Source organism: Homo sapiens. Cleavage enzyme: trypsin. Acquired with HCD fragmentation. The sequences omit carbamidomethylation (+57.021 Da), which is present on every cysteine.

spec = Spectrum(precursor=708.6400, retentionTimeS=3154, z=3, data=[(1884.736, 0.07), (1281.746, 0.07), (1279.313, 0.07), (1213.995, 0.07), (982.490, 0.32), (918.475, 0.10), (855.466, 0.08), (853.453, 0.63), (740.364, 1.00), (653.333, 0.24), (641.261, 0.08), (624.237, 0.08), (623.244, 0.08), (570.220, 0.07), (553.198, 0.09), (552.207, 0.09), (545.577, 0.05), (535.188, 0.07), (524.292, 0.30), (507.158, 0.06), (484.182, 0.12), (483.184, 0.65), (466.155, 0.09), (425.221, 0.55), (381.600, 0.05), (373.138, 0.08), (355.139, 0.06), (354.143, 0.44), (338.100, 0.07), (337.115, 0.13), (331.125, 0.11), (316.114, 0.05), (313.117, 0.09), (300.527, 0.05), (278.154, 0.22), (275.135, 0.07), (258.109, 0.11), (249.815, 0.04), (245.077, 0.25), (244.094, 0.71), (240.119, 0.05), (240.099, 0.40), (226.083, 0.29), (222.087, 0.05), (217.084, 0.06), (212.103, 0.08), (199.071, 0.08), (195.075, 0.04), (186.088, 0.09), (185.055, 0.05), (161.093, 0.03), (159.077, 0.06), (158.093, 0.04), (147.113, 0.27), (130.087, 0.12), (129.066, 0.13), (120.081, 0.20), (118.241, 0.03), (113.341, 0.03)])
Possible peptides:
- [Gln->pyro-Glu]-QQNESAEDEQELSEVFMK: 99%
Mods: cyclisation to pyroglutamate on the N-terminus | Elemental formula: C88H134N22O37S | Error: -0.9 ppm | Backbone bonds with an ion: 13 of 17 | Protein match: DNA-directed RNA polymerase II subunit RPB4 (POLR2D, O15514) | Precursor neutral mass: 2122.898 Da
Assignments: 120.081 immonium F, 130.087 y1-NH3, 147.113 y1, 159.077 internal-SA, 199.071 internal-ES-H2O, 212.103 a2, 217.084 internal-ES, 222.087 b2-H2O, 226.083 internal-NE-H2O, 240.099 b2, 244.094 internal-NE, 245.077 internal-ED, 258.109 internal-EQ, 278.154 y2, 313.117 internal-NES-H2O, 316.114 internal-AED, 331.125 internal-NES, 337.115 b3-NH3, 354.143 b3, 373.138 internal-DEQ, 425.221 y3, 466.155 b4-NH3, 483.184 b4, 524.292 y4, 552.207 b5-H2O, 553.198 b5-NH3, 570.220 b5, 623.244 b6-H2O, 624.237 b6-NH3, 641.261 b6, 653.333 y5, 740.364 y6, 853.453 y7, 982.490 y8